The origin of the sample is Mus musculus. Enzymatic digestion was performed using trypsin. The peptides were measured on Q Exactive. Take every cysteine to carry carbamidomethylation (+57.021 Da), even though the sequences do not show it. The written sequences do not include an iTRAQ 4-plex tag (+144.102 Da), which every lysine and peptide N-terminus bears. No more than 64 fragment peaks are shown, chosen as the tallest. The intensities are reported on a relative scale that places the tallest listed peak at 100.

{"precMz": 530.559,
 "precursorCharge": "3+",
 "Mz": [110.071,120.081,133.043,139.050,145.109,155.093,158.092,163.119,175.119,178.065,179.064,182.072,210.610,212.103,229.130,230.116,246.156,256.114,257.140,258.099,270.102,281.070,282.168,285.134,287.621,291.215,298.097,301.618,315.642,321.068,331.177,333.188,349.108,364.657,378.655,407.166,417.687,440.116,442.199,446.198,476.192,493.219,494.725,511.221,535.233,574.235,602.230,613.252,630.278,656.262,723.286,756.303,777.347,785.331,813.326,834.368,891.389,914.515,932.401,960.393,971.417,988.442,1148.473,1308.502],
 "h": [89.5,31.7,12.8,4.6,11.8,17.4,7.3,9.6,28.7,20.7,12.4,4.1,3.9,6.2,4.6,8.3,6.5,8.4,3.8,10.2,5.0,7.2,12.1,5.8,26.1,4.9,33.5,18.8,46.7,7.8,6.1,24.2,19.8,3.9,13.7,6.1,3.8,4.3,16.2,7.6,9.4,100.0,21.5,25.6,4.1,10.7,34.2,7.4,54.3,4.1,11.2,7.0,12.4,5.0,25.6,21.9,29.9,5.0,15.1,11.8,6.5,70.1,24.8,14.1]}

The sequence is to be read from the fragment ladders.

The precursor is at m/z 530.559, its charge is 3+, and its neutral mass is 1588.655 Da.

From a start of water plus a proton (19.018), the y ions read from the C-terminal end:
y1 175.119: +156.101 = R
y2 246.156: +71.037 = A
y3 333.188: +87.032 = S
y4 493.219: +160.031 = C(+57.02)
y5 630.278: +137.059 = H
y6 777.347: +147.069 = F
y7 834.368: +57.021 = G
y8 891.389: +57.021 = G
y9 988.442: +97.053 = P
y10 1148.473: +160.031 = C(+57.02)
y11 1308.502: +160.029 = C(+57.02)
Remainder from the last y ion to MH+: 281.16 = H with the terminal +144.10

b series, read from the N-terminus, starting from a proton (1.007):
b1 282.168: +281.161 = H with the terminal +144.10
b2 442.199: +160.031 = C(+57.02)
b3 602.230: +160.031 = C(+57.02)
b5 756.303: +154.073 = a gap consistent with G + P
b6 813.326: +57.023 = G
b7 960.393: +147.067 = F

Sequence matched: HCCPGGFHCSAR (theoretical mass 1588.657 Da).

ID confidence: confident, 99%
Peaks accounted for: 175.119 (y1), 246.156 (y2), 333.188 (y3), 493.219 (y4), 630.278 (y5), 315.642 (y5^2), 777.347 (y6), 834.368 (y7), 417.687 (y7^2), 891.389 (y8), 446.198 (y8^2), 988.442 (y9), 494.725 (y9^2), 1148.473 (y10), 1308.502 (y11), 282.168 (b1), 442.199 (b2), 602.230 (b3), 301.618 (b3^2), 756.303 (b5), 378.655 (b5^2), 813.326 (b6), 407.166 (b6^2), 960.393 (b7), 158.092 (y1-NH3), 229.130 (y2-NH3), 476.192 (y4-NH3), 613.252 (y5-NH3), 971.417 (y9-NH3), 574.235 (a3), 785.331 (a6), 932.401 (a7), 212.103 (internal-PGG), 257.140 (internal-FH-CO), 270.102 (internal-HC-CO), 285.134 (internal-FH), 298.097 (internal-HC), 321.068 (internal-CC), 656.262 (internal-PGGFHC), 110.071 (immonium H), 120.081 (immonium F), 133.043 (immonium C(cam)), 145.109 (tag ion)